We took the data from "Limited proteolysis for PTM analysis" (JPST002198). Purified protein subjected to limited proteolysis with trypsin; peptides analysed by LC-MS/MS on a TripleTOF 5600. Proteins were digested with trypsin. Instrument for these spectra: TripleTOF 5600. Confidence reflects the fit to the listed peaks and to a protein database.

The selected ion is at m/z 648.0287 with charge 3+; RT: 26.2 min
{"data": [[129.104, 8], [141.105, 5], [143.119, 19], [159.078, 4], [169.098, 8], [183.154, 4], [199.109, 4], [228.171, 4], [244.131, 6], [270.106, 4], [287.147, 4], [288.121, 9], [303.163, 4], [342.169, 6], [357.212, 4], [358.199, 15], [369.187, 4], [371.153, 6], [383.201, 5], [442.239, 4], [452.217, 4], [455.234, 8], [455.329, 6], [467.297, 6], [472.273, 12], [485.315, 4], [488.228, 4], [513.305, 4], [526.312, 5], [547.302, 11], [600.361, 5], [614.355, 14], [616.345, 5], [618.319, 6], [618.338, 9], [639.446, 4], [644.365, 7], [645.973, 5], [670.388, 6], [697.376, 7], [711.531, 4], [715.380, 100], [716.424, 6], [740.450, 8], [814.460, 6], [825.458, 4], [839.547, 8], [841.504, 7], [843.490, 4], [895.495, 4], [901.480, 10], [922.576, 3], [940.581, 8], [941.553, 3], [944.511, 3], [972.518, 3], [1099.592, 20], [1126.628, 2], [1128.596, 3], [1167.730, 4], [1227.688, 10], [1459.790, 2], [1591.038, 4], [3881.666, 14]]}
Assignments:
mz,ion
244.13,y3
547.30,y5
618.34,y6
715.38,y7
814.46,y8
901.48,y9
1099.59,y11
159.08,b2
288.12,b3
488.23,b5
358.20,b7^2
843.49,b8
1227.69,b12
614.36,b12^2
383.20,y4-17
442.24,y9-18^2
270.11,b3-18
371.15,b4-18
697.38,b7-18
169.10,internal PA
199.11,internal PT
228.17,internal VK
Sequences that fit: {"TGETVKVKPTSVPAFRPGA": "99%"}
Chemical formula: C87H144N24O26
Calculated monoisotopic mass: 1941.0684 Da
Precursor error: -2.1 ppm
Intensity explained: 53%
Bond coverage: 11 of 18
Stretches of unproven order: T1-G2, T4-V5, K6-V7, P9-T10, F15-R16, P17-A19